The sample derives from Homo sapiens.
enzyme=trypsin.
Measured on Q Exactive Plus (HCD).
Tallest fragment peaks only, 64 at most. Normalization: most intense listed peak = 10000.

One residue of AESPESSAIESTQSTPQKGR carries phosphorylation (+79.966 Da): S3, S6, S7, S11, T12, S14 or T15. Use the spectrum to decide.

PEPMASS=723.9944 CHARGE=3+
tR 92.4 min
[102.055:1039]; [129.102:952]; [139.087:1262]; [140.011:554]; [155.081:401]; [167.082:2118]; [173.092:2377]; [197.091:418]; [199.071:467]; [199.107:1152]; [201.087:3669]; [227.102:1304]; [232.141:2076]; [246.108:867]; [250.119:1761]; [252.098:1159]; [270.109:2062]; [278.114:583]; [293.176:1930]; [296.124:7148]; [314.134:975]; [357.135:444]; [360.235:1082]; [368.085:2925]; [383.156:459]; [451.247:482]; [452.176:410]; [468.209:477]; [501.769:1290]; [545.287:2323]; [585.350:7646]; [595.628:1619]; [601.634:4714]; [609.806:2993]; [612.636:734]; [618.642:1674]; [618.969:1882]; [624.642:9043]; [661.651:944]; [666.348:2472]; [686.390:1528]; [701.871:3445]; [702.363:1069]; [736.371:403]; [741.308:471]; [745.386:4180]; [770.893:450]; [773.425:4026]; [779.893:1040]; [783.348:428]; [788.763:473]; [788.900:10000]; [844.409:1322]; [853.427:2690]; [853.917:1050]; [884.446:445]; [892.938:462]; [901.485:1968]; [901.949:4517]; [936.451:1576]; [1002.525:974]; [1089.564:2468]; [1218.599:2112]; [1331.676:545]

Fits S3, not S6: b3+ at 368.085, y15++ at 788.900 and y17++ at 901.949. ion(s): y14++ at 745.386, y15++ at 788.900 and y17++ at 901.949 | fits: S3 | does not fit: S7. On the basis of y14++ at 745.386, y15++ at 788.900 and y17++ at 901.949, the site that fits is S3, not S11. Answer: S3 (AES(+79.97)PESSAIESTQSTPQKGR).

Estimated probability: 99%
Peak labels:
- y2+, 232.141
- y3+, 360.235
- y5+, 585.350
- y5++, 293.176
- y6+, 686.390
- y7+, 773.425
- y8+, 901.485
- y8++, 451.247
- y9+, 1002.525
- y9++, 501.769
- y10+, 1089.564
- y10++, 545.287
- y11+, 1218.599
- y11++, 609.806
- y12+, 1331.676
- y12++, 666.348
- y13++, 701.871
- y14++, 745.386
- y15++, 788.900
- y16++, 853.427
- y17++, 901.949
- y17+++, 601.634
- b2+, 201.087
- b3+, 368.085
- y8-NH3+, 884.446
- y14-H2O++, 736.371
- y15-H2O++, 779.893
- y16-H2O++, 844.409
- y17-H2O++, 892.938
- y18-H3PO4++, 936.451
- b3-H3PO4+, 270.109
- b8-H3PO4+, 741.308
- a2+, 173.092
- TP internal, 199.107
- PE internal, 227.102
- SSA internal, 246.108
- PES-H2O internal, 296.124
- PES internal, 314.134
- E immonium, 102.055